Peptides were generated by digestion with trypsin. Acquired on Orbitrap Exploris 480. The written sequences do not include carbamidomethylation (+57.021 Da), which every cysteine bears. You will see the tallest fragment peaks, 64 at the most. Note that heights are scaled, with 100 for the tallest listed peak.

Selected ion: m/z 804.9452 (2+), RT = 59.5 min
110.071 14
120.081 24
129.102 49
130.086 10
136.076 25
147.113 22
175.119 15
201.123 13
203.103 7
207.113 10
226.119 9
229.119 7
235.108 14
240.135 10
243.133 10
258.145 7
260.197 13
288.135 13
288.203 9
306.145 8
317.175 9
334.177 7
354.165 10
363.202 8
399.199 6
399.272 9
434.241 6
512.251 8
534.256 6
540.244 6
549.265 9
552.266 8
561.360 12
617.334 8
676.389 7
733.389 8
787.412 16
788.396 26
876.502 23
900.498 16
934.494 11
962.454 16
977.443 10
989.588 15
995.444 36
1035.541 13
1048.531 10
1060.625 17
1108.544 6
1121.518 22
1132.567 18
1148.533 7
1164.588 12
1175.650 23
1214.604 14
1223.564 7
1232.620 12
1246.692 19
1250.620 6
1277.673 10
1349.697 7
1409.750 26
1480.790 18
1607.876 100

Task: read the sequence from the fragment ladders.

Precursor at m/z 804.9452 and 2+, hence neutral mass 1607.876 Da.

From a start of water plus a proton (19.018), the y ions read from the C-terminal end:
y1 147.113: +128.095 = K
y2 260.197: +113.084 = L/I
y ion 561.360: +301.163 = residues not identified by this step
y ion 676.389: +115.029 = D
y ion 876.502: +200.113 = tentatively L/I + S, or T + V, order unknown
y ion 989.588: +113.086 = L/I
y ion 1060.625: +71.037 = A
y ion 1175.650: +115.025 = D
y ion 1246.692: +71.042 = A
y ion 1409.750: +163.058 = Y
y ion 1480.790: +71.040 = A
MH+ - last y ion: 128.09 = K

b ladder from the N-terminus, baseline proton = 1.007:
b ion 363.202: +362.195 = residues not identified by this step
b ion 434.241: +71.039 = A
b ion 549.265: +115.024 = D
b ion 733.389: +184.124 = tentatively A + L/I, order unknown
b ion 1048.531: +315.142 = residues not identified by this step
b ion 1250.620: +202.089 = tentatively A + M, or T + T, order unknown
b ion 1349.697: +99.077 = V
From: last b ion; to: whole peptide (MH+ - H2O); difference: 241.18 = tentatively K + L/I, order unknown

These steps get as far as KAYADAL(200.113 Da)D(202.089 Da)VLK, leaving the gaps open. Any L could be I.

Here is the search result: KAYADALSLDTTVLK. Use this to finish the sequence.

SL weighs 200.116, for the gap of 200.113.
TT weighs 202.095, for the gap of 202.089.
Its calculated mass is 1607.877 Da, and the precursor gives 1607.876.

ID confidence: 0.99
Fragment ions: 129.10 [y1-H2O], 130.09 [y1-NH3], 136.08 [imm Y], 147.11 [y1], 260.20 [y2], 306.15 [internal AYA], 363.20 [b3], 434.24 [b4], 549.27 [b5], 561.36 [y5], 676.39 [y6], 733.39 [b7], 876.50 [y8], 989.59 [y9], 1048.53 [b10], 1060.63 [y10], 1175.65 [y11], 1232.62 [b12-H2O], 1246.69 [y12], 1250.62 [b12], 1349.70 [b13], 1409.75 [y13], 1480.79 [y14]